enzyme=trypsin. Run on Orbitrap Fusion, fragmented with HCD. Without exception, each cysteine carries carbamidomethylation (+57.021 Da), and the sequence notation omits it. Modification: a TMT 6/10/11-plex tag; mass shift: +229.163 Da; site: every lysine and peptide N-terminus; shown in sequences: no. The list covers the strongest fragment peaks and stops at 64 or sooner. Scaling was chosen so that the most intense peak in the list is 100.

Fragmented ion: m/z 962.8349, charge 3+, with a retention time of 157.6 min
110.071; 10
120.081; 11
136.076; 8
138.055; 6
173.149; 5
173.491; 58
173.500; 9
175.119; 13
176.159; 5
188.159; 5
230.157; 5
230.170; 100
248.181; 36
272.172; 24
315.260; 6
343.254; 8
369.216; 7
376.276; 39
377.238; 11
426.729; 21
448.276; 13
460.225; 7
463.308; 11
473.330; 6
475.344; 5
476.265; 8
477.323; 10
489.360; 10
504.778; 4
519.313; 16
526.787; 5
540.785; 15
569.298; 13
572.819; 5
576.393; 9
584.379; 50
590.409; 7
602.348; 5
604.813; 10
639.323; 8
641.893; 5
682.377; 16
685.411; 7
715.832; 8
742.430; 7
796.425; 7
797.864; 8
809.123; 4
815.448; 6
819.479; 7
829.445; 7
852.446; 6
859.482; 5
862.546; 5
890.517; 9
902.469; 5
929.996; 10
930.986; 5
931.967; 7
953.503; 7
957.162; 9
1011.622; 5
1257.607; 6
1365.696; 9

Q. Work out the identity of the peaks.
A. 230.170: intact tag, 584.379: y6^2, 376.276: y1, 682.377: b4, 519.313: b3, 448.276: b2, 377.238: b1, 120.081: imm. F, 477.323: y2, 957.162: precursor-NH3^3, 136.076: imm. Y, 590.409: y3, 685.411: y8^2, 829.445: b5, 1257.607: b9, 815.448: y10^2, 641.893: y7^2

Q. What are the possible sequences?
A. FAAYFQQGDMESN[Deamidated]GKYITK [almost certain]